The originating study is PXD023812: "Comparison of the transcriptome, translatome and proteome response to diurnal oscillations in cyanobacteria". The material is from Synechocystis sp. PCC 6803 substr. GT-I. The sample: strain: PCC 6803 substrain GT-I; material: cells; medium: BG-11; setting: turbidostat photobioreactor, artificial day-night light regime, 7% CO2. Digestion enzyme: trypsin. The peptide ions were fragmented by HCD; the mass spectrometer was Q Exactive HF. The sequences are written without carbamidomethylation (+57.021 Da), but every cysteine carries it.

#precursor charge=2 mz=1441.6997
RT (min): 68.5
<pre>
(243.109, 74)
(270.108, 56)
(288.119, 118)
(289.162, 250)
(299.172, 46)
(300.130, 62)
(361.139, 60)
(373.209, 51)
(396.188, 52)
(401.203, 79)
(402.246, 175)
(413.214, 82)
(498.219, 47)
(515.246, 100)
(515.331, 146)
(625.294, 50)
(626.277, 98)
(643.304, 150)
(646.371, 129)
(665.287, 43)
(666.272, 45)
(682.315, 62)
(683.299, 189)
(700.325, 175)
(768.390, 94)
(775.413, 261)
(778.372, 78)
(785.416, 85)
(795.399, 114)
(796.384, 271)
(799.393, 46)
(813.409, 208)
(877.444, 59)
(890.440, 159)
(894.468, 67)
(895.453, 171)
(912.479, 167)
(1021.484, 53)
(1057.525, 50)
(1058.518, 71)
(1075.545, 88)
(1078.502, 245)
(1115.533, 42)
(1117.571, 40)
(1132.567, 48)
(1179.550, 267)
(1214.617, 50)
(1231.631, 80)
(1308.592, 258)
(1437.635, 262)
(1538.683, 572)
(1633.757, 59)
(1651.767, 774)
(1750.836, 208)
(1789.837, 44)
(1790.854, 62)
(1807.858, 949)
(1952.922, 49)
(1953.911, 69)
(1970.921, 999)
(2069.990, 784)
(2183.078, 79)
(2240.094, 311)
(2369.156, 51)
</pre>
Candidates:
* ATDLNQGIVYGVLTEETGMDEMLINR (confidence 99%)
PTMs: none
Formula: C122H200N32O44S2
Monoisotopic mass: 2881.3838 Da
Explained intensity: 94%
Backbone bonds with an ion: 22 of 25
Species: Synechocystis sp.
Residues whose order the peaks leave open: A1-D3, N25-R26
Explained peaks: 243.11 (int NQ), 270.11 (b3-H2O), 288.12 (b3), 289.16 (y2), 299.17 (int QGI), 300.13 (int NQG), 373.21 (a4), 401.20 (b4), 402.25 (y3), 413.21 (int LNQG), 498.22 (b5-NH3), 515.25 (b5), 515.33 (y4), 625.29 (b6-H2O), 626.28 (b6-NH3), 643.30 (b6), 646.37 (y5), 682.32 (b7-H2O), 683.30 (b7-NH3), 700.33 (b7), 775.41 (y6), 785.42 (a8), 795.40 (b8-H2O), 796.38 (b8-NH3), 813.41 (b8), 890.44 (y7), 894.47 (b9-H2O), 895.45 (b9-NH3), 912.48 (b9), 1021.48 (y8), 1057.53 (b10-H2O), 1058.52 (b10-NH3), 1075.55 (b10), 1078.50 (y9), 1115.53 (b11-NH3), 1132.57 (b11), 1179.55 (y10), 1231.63 (b12), 1308.59 (y11), 1437.64 (y12), 1538.68 (y13), 1633.76 (y14-H2O), 1651.77 (y14), 1750.84 (y15), 1789.84 (y16-H2O), 1790.85 (y16-H2O isotope), 1807.86 (y16), 1952.92 (y17-H2O), 1953.91 (y17-H2O isotope), 1970.92 (y17), 2069.99 (y18), 2183.08 (y19), 2240.09 (y20)